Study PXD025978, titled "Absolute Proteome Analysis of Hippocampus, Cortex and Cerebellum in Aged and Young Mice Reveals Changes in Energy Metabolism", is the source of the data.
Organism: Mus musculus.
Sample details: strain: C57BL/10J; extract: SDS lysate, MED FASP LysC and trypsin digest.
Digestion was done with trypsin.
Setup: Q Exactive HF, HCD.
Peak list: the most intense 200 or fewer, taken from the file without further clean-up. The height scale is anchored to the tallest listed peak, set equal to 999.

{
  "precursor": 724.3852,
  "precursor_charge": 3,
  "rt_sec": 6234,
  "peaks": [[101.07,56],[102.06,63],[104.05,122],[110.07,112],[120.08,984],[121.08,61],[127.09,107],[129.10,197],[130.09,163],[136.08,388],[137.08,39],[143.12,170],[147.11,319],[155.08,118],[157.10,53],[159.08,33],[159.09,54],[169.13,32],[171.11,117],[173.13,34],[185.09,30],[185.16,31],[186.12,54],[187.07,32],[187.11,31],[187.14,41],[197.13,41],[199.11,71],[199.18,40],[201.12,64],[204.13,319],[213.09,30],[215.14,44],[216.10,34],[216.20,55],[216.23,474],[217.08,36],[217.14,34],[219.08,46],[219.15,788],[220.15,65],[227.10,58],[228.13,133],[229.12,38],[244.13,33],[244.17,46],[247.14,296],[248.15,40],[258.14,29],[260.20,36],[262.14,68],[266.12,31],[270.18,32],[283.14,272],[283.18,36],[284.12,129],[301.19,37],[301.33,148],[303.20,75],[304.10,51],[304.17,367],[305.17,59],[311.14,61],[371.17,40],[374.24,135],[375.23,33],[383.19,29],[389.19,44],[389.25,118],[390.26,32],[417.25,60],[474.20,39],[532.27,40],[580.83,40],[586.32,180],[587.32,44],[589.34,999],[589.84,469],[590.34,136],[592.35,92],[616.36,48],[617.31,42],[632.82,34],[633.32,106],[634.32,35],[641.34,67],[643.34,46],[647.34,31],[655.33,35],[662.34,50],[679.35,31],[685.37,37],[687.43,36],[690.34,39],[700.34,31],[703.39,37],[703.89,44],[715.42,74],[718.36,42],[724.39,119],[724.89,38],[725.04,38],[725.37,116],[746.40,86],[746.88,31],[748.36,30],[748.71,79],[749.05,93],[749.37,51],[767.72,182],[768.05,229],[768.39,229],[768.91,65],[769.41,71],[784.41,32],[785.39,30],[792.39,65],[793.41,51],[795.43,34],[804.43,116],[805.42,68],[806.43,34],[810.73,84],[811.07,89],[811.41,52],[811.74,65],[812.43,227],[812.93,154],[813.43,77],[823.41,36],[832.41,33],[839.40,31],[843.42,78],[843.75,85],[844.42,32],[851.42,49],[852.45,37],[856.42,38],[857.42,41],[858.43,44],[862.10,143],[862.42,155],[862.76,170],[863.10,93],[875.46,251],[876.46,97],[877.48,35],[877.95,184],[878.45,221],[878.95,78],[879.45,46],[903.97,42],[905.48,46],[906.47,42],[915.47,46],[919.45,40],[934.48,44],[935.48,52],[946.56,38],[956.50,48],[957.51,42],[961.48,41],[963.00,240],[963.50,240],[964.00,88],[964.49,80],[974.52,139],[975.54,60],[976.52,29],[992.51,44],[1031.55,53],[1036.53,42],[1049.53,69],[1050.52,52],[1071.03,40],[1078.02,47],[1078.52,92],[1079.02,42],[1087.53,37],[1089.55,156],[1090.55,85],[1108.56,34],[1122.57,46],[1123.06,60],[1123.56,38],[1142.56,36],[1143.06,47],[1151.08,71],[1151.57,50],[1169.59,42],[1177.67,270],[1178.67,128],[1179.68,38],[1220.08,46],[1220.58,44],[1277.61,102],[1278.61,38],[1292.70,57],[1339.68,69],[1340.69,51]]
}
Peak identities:
  147.11 y1
  204.13 y2
  303.20 y3
  374.24 y4
  586.32 y6
  1177.67 y12
  589.34 y12++
  1292.70 y13
  703.39 y14++
  768.91 y15++
  812.43 y16++
  877.95 y17++
  934.48 y18++
  963.00 y19++
  247.14 b2
  304.17 b3
  417.25 b4
  793.41 b15++
  129.10 y1-H2O
  130.09 y1-NH3
  186.12 y2-H2O
  187.11 y2-NH3
  580.83 y12-NH3++
  617.31 b6-H2O
  748.36 b7-H2O
  784.41 b15-H2O++
  219.15 a2
  389.25 a4
  724.39 precursor+++
  143.12 int GL-CO
  157.10 int VG
  159.08 int DA-CO
  169.13 int VP-CO
  171.11 int GL
  185.09 int DP-CO
  187.07 int DA
  197.13 int VP
  201.12 int ID-CO
  213.09 int DP
  219.08 int MS
  228.13 int AVG
  229.12 int ID
  270.18 int VGL
  383.19 int AVPD
  592.35 int PPRAAV
  104.05 immonium M
  120.08 immonium F
  121.08 immonium F M+1
  220.15 a2 M+1
  248.15 b2 M+1
  305.17 b3 M+1
  587.32 y6 M+1
  589.84 y12++ M+1
  590.34 y12++ M+2
  703.89 y14++ M+1
  769.41 y15++ M+1
  812.93 y16++ M+1
  813.43 y16++ M+2
  878.45 y17++ M+1
  878.95 y17++ M+2
  879.45 y17++ M+3
  963.50 y19++ M+1
  964.00 y19++ M+2
  964.49 y19++ M+3
  1178.67 y12 M+1
  1179.68 y12 M+2
Peptide matches:
1. FVGLMSMIDPPRAAVPDAVGK [0.99]
Mods: none | Molecular formula: C97H159N25O27S2 | Error: +2.7 ppm | Backbone bonds with an ion: 13 of 20 | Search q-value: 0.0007 | Residues whose order the peaks leave open: F1-V2, P10-V15, P16-D17